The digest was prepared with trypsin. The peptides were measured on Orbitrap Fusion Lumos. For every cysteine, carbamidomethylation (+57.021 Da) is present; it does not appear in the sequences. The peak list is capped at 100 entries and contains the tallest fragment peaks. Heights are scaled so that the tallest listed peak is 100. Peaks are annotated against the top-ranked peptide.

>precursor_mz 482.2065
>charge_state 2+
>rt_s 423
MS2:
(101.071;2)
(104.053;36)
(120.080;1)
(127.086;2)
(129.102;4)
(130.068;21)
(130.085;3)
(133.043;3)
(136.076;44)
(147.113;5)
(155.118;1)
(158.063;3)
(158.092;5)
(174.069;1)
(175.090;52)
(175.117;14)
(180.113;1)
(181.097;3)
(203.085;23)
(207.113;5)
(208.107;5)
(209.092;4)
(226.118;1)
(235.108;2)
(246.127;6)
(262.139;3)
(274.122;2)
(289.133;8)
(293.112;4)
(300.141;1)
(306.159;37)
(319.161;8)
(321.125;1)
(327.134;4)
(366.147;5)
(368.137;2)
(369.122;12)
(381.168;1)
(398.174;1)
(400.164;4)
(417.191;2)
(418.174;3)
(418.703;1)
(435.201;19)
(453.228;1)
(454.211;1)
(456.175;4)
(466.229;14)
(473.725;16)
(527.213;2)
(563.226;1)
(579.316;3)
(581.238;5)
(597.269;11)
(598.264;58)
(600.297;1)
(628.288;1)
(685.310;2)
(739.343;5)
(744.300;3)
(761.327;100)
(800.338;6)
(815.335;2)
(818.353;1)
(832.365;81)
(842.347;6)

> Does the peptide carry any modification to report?
No reportable modification.

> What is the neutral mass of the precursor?
First m/z − 1.00728, then × 2: 962.398 Da.

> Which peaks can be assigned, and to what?
y1 at 175.117; y2 at 306.159; y3 at 435.201; y4 at 598.264; y5 at 761.327; y5^2 at 381.168; y6 at 832.365; b2 at 203.085; b3 at 366.147; y1-NH3 at 158.092; y2-NH3 at 289.133; y3-H2O at 417.191; y3-NH3 at 418.174; y4-NH3 at 581.238; y5-NH3 at 744.300; y6-NH3 at 815.335; a2 at 175.090; internal AY-CO at 207.113; internal AY at 235.108; internal YE at 293.112; internal YY at 327.134; internal YYE at 456.175; internal AYYE at 527.213; M immonium at 104.053; Y immonium at 136.076

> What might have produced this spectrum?
MAYYEMR
Posterior probability: 99%

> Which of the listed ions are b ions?
b2 and b3.

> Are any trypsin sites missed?
It has none.

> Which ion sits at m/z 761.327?
Peak at m/z 761.327, assigned y5: the last 5 residues (YYEMR), charge 1+.